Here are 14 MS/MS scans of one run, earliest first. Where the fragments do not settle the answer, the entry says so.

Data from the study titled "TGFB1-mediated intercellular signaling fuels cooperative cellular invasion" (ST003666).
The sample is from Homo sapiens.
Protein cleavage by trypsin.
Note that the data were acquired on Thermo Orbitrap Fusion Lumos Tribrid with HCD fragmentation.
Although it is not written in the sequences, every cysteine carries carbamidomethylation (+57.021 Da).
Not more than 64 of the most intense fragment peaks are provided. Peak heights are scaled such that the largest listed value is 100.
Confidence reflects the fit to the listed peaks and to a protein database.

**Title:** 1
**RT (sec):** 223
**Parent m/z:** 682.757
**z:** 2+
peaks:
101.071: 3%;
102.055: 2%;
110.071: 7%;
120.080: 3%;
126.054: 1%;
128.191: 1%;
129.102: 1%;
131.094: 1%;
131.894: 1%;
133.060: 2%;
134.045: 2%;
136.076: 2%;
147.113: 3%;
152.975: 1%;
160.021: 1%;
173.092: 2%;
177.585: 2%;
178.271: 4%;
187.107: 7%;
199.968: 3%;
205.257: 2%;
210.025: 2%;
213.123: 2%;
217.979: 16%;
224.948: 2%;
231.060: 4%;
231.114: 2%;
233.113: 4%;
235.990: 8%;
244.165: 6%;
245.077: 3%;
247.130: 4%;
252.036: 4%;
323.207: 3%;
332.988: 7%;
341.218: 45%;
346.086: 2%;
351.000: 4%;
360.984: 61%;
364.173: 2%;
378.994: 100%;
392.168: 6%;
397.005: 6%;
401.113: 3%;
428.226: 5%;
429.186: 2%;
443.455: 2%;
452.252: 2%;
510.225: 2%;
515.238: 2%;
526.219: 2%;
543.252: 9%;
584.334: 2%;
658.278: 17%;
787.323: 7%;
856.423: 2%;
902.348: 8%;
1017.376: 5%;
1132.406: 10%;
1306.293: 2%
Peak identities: b6 at 658.28, b10 at 1132.41, b5 at 543.25, b8 at 902.35, b7 at 787.32, b4 at 428.23, b9 at 1017.38, y2 at 233.11, imm. E at 102.06, y1 at 134.05
Rank 1: RAAEDDEDDDVD
Estimated confidence: almost certain, 99%

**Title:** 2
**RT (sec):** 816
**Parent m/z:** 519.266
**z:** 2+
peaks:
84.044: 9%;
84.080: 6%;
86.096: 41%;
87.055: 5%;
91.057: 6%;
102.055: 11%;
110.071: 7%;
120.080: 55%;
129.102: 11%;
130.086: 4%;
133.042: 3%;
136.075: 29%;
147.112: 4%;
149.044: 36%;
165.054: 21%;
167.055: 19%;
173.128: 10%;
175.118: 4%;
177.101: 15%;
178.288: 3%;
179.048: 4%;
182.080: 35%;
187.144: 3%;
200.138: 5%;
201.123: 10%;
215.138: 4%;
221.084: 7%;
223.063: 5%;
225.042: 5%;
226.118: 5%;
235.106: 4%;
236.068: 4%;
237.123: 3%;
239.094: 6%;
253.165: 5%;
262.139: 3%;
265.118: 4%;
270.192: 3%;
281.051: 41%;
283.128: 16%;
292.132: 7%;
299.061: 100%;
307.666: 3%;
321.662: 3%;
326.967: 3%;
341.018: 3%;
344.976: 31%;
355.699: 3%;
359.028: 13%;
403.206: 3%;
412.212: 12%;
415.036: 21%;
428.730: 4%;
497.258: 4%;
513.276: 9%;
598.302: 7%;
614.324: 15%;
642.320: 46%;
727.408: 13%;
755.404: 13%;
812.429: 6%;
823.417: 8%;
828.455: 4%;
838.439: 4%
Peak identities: b5 at 642.32, imm. L/I at 86.10, y1 at 182.08, imm. Y at 136.08, y2 at 283.13, a5 at 614.32, b6 at 755.40, a6 at 727.41, imm. E at 102.06, imm. E-H2O at 84.04, b4 at 513.28, imm. N at 87.06, b2-NH3 at 253.17, y2-H2O at 265.12, b7-H2O at 838.44, b7^2 at 428.73, b2 at 270.19, b5^2 at 321.66
Rank 1: LRENELTY
Estimated confidence: almost certain, 98%

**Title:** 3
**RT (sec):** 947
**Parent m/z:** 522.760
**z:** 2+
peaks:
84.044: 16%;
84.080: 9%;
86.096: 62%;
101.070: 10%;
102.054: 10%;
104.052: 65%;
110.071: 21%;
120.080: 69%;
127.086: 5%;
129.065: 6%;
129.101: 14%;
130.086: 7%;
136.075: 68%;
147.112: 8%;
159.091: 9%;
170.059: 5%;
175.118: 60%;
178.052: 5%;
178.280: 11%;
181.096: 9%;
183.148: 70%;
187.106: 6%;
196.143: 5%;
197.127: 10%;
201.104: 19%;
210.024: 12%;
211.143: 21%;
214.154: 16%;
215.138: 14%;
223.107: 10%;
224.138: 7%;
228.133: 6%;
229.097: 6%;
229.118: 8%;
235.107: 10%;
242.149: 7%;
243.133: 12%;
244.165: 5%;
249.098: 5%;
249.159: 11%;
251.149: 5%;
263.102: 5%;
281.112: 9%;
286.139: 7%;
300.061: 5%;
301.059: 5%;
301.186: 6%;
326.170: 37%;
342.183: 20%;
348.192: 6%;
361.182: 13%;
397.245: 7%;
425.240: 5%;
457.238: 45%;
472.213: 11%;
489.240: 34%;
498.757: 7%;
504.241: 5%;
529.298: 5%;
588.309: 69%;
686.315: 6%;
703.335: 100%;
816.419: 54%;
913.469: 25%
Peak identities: y6 at 703.34, internal PL-CO at 183.15, y5 at 588.31, imm. M at 104.05, imm. L/I at 86.10, y1 at 175.12, y7 at 816.42, y8^2 at 457.24, internal PLD at 326.17, y4 at 489.24, y8 at 913.47, internal PL at 211.14, b3 at 342.18, a2 at 201.10, imm. Q-NH3 at 84.04, y3 at 361.18, y4-NH3 at 472.21, imm. Q at 101.07, internal LD at 229.12, internal VQ at 228.13, y6-NH3 at 686.32, b2 at 229.10, internal PLDV at 425.24
Rank 1: MPLDVQADR
Estimated confidence: almost certain, 99%

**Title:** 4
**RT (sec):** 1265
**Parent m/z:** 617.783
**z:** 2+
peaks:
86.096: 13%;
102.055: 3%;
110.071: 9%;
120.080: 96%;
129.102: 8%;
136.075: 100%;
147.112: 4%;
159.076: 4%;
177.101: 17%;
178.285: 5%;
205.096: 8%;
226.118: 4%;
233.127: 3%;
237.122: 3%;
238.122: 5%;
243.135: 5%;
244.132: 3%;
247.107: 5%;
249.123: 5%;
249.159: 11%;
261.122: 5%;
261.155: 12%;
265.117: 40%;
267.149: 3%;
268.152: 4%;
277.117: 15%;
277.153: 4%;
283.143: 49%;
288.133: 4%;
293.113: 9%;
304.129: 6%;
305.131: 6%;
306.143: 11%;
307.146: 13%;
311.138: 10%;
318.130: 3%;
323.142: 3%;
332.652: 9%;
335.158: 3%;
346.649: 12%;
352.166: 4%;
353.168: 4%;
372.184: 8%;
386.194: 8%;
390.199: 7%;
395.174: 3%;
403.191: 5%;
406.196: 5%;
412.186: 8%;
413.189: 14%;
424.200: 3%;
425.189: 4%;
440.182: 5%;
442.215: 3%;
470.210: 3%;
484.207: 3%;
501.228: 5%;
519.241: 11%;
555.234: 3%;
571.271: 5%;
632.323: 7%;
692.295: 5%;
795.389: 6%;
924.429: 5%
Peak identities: imm. Y at 136.08, imm. F at 120.08, a2 at 283.14, internal EY-CO at 265.12, internal FE at 277.12, imm. L/I at 86.10, y2 at 261.16, y4 at 519.24, internal YI-CO at 249.16, b2 at 311.14, internal EY at 293.11, y1-H2O at 129.10, y3-H2O at 372.18, a3 at 412.19, y5 at 632.32, y3 at 390.20, y6 at 795.39, y7 at 924.43, internal IE at 243.14, internal EYI at 406.20, b3 at 440.18, internal FE-CO at 249.12, y4-H2O at 501.23, y1 at 147.11, internal YI at 277.15, y2-NH3 at 244.13, imm. E at 102.06
Rank 1: YFEYIEENK
Estimated confidence: almost certain, 99%

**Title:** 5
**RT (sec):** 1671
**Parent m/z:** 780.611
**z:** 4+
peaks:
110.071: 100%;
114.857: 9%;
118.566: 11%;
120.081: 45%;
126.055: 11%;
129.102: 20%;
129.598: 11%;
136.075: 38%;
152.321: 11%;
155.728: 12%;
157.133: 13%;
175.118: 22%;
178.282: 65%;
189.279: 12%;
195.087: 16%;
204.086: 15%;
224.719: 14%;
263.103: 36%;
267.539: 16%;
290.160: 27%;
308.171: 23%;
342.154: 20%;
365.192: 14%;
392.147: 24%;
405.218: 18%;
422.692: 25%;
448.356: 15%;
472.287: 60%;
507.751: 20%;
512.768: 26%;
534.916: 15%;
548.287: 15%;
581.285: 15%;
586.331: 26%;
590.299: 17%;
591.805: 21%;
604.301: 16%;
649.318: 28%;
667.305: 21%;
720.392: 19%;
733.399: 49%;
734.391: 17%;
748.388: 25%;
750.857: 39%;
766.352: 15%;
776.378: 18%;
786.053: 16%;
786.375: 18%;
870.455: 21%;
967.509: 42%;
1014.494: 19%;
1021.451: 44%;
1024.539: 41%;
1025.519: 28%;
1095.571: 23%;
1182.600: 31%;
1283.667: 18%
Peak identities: imm. H at 110.07, y4 at 472.29, y6 at 733.40, imm. F at 120.08, y8 at 967.51, y9 at 1024.54, y14^2 at 750.86, y11 at 1182.60, b6 at 649.32, b3-H2O at 290.16, y5 at 586.33, y9^2 at 512.77, b7 at 748.39, y10 at 1095.57, b3 at 308.17, y1 at 175.12, y11^2 at 591.81, b12^2 at 667.31, y7 at 870.46, b9^2 at 507.75, internal HGF at 342.15, a7 at 720.39, b9 at 1014.49, y15^2 at 786.38, internal HG at 195.09, b10^2 at 581.29, y28^4 at 766.35, y10^2 at 548.29, b4 at 365.19
Rank 1: GLHGFHVHEFGDNTAGCTSAGPHFNPLSR
Estimated confidence: almost certain, 99%

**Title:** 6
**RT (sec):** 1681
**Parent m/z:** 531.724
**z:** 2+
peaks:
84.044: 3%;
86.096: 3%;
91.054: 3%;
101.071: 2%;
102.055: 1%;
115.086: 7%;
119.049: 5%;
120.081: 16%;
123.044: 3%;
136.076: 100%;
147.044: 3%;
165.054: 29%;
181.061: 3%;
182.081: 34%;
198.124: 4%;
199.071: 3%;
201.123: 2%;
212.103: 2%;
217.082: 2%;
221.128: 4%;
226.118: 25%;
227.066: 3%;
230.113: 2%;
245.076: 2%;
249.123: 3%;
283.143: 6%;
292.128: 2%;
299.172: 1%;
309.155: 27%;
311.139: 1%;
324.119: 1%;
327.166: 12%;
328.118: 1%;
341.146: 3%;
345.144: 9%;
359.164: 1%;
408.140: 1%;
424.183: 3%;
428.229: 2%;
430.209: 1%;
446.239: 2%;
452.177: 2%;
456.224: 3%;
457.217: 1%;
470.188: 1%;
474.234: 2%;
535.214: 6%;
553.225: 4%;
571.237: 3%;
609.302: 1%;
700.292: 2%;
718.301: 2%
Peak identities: imm. Y at 136.08, y1 at 182.08, internal PQT-H2O at 309.16, internal PQ at 226.12, imm. F at 120.08, internal PQT at 327.17, y2 at 345.14, internal FY-CO at 283.14, b5-H2O at 553.23, internal PQ-CO at 198.12, internal TF-CO at 221.13, b5 at 571.24, internal DPQ at 341.15, internal TF at 249.12, b2-H2O at 227.07, imm. E-H2O at 84.04, internal PQTF at 474.23, internal QT-H2O at 212.10, b6-H2O at 700.29, b4-H2O at 452.18, imm. Q at 101.07, a2 at 217.08, b2 at 245.08, b6 at 718.30, internal QT at 230.11, b3-H2O at 324.12, internal FY at 311.14, b4 at 470.19, a1 at 102.06
Rank 1: EDPQTFYY
Estimated confidence: almost certain, 99%

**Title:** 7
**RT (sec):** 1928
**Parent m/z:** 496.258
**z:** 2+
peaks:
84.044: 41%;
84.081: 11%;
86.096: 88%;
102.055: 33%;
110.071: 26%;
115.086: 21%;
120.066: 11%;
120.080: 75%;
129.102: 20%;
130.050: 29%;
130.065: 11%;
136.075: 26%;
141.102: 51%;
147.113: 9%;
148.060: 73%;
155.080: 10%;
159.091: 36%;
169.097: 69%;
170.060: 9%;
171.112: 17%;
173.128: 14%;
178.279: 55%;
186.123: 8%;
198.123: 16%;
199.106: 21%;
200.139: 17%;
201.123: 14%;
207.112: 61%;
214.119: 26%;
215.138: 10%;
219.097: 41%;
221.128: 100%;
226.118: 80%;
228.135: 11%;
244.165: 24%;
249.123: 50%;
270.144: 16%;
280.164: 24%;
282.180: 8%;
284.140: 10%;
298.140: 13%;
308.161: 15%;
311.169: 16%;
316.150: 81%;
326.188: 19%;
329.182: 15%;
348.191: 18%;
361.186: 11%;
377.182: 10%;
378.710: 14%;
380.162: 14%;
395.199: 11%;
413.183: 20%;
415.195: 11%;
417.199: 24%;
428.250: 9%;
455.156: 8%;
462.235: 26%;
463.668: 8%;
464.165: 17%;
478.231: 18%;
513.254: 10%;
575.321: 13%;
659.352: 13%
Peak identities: a2 at 221.13, imm. L/I at 86.10, y3 at 316.15, imm. F at 120.08, y1 at 148.06, b2 at 249.12, y2 at 219.10, imm. E-H2O at 84.04, imm. E at 102.06, y1-H2O at 130.05, b4 at 462.24, y4 at 417.20, b3 at 348.19, internal TPA at 270.14, internal NIT-H2O at 311.17, internal NIT at 329.18, b5 at 575.32, y3-H2O at 298.14, internal FVN at 361.19, internal VNIT at 428.25
Rank 1: TFVNITPAE
Estimated confidence: almost certain, 99%

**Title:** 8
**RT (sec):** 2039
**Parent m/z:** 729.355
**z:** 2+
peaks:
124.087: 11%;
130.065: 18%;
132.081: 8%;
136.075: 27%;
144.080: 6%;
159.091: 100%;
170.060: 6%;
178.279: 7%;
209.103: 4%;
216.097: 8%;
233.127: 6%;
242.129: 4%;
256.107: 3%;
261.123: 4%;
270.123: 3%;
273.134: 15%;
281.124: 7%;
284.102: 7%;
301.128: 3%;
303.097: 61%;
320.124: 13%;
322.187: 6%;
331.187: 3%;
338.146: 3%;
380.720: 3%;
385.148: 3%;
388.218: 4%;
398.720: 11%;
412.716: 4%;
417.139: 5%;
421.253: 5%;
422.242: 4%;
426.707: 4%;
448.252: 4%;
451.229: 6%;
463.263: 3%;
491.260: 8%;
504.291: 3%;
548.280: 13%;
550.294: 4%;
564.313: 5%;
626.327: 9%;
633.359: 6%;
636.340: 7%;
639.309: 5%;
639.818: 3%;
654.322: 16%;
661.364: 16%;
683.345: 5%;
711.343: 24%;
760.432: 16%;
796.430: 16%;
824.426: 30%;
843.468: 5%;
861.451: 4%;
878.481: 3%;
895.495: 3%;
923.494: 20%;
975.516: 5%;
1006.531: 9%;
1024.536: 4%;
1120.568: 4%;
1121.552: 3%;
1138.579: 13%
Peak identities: imm. W at 159.09, imm. Y at 136.08, b8 at 923.49, b11-NH3^2 at 654.32, b10 at 1138.58, y2 at 320.12, b9-H2O at 1006.53, a2 at 233.13, internal HGII at 421.25, y11-NH3^2 at 639.31, y3-NH3 at 417.14, b2 at 261.12, b10-H2O at 1120.57, b9 at 1024.54, a8 at 895.50, b10-NH3 at 1121.55
Rank 1: YPIEHGIITNWD
Estimated confidence: about even, 60%

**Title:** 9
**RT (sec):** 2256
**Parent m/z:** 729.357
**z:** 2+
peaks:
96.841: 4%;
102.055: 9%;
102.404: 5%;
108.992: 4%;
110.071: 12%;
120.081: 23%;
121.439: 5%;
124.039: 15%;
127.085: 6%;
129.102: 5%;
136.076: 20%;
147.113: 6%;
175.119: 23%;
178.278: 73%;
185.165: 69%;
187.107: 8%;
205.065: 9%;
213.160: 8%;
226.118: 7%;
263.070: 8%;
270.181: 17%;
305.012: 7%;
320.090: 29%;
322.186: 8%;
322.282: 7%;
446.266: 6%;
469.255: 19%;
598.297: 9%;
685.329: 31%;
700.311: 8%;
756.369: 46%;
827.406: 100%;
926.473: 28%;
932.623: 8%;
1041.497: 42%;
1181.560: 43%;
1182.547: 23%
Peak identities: y7 at 827.41, a2 at 185.17, y6 at 756.37, y11-CH4SO at 1181.56, y9 at 1041.50, y5 at 685.33, internal GM[Oxidation]D at 320.09, y8 at 926.47, imm. F at 120.08, y1 at 175.12, y3 at 469.26, b3 at 270.18, imm. E at 102.06, internal GM[Oxidation] at 205.07, y4 at 598.30, y2 at 322.19, b2 at 213.16, internal M[Oxidation]D at 263.07
Rank 1: VIGM[Oxidation]DVAASEFFR
Estimated confidence: almost certain, 99%

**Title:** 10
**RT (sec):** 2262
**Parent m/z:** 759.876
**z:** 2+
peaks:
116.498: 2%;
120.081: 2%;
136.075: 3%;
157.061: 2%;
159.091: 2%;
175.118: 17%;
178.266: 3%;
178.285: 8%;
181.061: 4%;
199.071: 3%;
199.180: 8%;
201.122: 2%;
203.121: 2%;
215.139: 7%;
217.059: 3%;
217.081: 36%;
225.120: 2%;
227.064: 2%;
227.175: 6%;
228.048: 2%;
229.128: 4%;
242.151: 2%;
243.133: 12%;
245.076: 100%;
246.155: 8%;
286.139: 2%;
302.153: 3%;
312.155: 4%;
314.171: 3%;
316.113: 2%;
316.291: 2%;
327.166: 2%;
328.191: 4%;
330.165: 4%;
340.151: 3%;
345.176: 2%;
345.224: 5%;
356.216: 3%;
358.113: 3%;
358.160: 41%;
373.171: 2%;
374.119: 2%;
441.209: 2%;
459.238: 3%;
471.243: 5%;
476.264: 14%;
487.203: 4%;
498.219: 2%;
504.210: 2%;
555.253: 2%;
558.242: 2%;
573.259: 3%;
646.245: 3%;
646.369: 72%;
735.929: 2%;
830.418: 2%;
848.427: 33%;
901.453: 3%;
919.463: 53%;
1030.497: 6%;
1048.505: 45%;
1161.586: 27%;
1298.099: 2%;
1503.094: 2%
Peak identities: b2 at 245.08, y6 at 646.37, y9 at 919.46, y10 at 1048.51, b3 at 358.16, a2 at 217.08, y8 at 848.43, y11 at 1161.59, y1 at 175.12, y4 at 476.26, internal EI at 243.13, internal IL-CO at 199.18, y2 at 246.16, internal EI-CO at 215.14, internal IL at 227.18, y10-H2O at 1030.50, b4 at 471.24, y3 at 345.22, a3 at 330.17, y2-NH3 at 229.13, b3-H2O at 340.15, internal LEA at 314.17, y9-H2O at 901.45, internal GIM at 302.15, internal EIL at 356.22, y4-NH3 at 459.24, b2-H2O at 227.06, internal DGI at 286.14, internal SDGI at 373.17, y8-H2O at 830.42
Rank 1: DEILEASDGIMVAR
Estimated confidence: almost certain, 99%

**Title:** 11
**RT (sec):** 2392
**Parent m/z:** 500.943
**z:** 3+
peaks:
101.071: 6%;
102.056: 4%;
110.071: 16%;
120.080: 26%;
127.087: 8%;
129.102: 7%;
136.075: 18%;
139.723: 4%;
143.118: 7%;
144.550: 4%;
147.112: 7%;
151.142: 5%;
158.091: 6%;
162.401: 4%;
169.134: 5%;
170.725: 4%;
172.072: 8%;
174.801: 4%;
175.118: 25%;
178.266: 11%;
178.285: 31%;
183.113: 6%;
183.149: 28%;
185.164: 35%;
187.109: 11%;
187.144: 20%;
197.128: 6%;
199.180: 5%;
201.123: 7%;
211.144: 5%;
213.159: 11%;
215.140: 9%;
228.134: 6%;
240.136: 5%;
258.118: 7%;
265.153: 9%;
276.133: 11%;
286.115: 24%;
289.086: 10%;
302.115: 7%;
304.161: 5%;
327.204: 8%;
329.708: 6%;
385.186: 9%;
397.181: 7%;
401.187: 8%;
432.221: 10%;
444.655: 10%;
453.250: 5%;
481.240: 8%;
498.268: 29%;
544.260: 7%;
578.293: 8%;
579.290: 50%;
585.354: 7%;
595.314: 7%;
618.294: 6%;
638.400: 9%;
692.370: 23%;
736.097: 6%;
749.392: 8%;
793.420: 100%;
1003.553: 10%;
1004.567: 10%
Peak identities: y6 at 793.42, y4 at 579.29, a2 at 185.16, b5 at 498.27, internal PI-CO at 183.15, imm. F at 120.08, y1 at 175.12, internal NGN at 286.12, y5 at 692.37, internal IT-CO at 187.14, b2 at 213.16, internal FQ at 276.13, y3 at 432.22, y8 at 1003.55, internal IT at 215.14, b6-NH3 at 578.29, b3 at 327.20, b5-NH3 at 481.24, internal NG at 172.07, b6 at 595.31, internal IN at 228.13, y1-NH3 at 158.09, internal IT-H2O at 197.13, imm. Q at 101.07, y2 at 304.16, internal PI at 211.14, imm. E at 102.06
Rank 1: VINGNPITIFQER
Estimated confidence: almost certain, 99%

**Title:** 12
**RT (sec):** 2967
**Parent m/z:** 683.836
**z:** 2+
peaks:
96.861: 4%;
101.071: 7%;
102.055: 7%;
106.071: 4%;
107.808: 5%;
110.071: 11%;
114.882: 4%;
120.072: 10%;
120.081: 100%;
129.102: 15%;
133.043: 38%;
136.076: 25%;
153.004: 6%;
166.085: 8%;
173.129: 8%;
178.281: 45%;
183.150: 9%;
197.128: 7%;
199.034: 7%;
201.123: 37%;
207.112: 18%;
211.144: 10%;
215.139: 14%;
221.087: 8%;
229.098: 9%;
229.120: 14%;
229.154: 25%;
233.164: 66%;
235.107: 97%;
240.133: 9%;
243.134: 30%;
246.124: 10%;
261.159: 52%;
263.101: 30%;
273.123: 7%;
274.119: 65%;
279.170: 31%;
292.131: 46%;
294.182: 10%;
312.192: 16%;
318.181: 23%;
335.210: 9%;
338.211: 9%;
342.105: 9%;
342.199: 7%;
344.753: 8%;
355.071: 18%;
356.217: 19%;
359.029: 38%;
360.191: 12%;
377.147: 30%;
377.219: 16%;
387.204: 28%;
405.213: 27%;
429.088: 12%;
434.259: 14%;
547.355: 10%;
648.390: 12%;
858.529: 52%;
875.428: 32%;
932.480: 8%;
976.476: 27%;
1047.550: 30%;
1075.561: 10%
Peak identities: imm. F at 120.08, y2 at 292.13, imm. C(cam) at 133.04, a2 at 201.12, b7 at 875.43, a9 at 1047.55, b8 at 976.48, b2 at 229.12, b9 at 1075.56, b3 at 342.20
Rank 1: DLLFRDDTVCL
Estimated confidence: about even, 50%

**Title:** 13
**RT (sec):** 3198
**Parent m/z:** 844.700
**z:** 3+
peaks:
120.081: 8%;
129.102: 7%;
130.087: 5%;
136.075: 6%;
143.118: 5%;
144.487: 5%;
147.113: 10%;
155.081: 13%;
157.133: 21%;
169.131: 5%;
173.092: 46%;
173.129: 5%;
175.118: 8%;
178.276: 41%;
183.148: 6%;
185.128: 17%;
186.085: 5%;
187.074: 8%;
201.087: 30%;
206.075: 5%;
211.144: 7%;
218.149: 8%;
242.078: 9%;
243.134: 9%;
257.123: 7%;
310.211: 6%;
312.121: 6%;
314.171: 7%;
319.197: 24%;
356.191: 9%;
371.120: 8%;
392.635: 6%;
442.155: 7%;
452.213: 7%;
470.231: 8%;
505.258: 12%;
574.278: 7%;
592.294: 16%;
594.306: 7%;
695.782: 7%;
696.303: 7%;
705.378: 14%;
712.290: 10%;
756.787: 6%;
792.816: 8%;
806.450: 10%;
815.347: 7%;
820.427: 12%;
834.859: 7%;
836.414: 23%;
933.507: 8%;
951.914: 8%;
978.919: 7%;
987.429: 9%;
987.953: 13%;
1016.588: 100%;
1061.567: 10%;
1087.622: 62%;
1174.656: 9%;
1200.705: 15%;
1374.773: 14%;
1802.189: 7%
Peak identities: a2 at 173.09, b2 at 201.09, y3 at 319.20, y8 at 836.41, y6 at 592.29, y7 at 705.38, y5 at 505.26, y1 at 147.11, internal VANA at 356.19, y19^2 at 987.43, y2 at 218.15, y18^2 at 951.91, y19-NH3^2 at 978.92, internal ANA at 257.12, b5-H2O at 442.16, y13^2 at 695.78, b9 at 815.35, y1-H2O at 129.10, y6-H2O at 574.28, y1-NH3 at 130.09
Rank 1: AEGSDVANAVLDGADCIMLSGETAK with a calcium ion in place of two protons (+37.947 Da); the site is not settled
Estimated confidence: highly likely, 90%

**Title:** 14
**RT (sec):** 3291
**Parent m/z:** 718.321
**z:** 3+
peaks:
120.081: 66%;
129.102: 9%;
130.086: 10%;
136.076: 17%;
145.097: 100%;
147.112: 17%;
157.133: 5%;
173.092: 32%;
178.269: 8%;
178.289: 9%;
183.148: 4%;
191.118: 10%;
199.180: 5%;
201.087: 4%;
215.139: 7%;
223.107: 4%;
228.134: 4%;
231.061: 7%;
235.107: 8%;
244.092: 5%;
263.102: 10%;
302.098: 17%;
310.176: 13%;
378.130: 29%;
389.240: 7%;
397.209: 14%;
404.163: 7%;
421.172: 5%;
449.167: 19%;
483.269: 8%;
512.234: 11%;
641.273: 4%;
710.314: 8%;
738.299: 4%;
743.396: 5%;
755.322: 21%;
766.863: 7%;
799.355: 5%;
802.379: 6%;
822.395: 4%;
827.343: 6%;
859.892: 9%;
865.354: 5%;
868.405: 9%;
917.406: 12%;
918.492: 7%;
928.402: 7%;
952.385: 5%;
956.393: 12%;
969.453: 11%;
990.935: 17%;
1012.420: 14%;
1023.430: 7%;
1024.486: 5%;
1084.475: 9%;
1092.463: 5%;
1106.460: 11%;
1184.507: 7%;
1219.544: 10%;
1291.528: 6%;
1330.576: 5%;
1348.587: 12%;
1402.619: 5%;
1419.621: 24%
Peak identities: a2 at 145.10, imm. F at 120.08, b2 at 173.09, internal FDD at 378.13, y12 at 1419.62, y6 at 755.32, internal AFDD at 449.17, imm. Y at 136.08, internal DDA at 302.10, y1 at 147.11, y17^2 at 990.94, y3 at 397.21, y2 at 310.18, y11 at 1348.59, y16^2 at 917.41, y9 at 1106.46, y8 at 969.45, y4 at 512.23, internal FD at 263.10, y1-NH3 at 130.09, y10 at 1219.54, y7 at 868.41, y15^2 at 859.89, y1-H2O at 129.10, internal FD-CO at 235.11, y12^2 at 710.31, b11 at 1184.51, internal TL at 215.14, y13^2 at 766.86, internal DD at 231.06, y14^2 at 802.38, internal NE at 244.09, y11-H2O at 1330.58, internal AE at 201.09, y6-NH3 at 738.30, y5 at 641.27, internal LN at 228.13
Rank 1: TAFDDAIAELDTLNEDSYK plus a sodium ion in place of a proton (+21.982 Da), site not determined
Estimated confidence: highly likely, 90%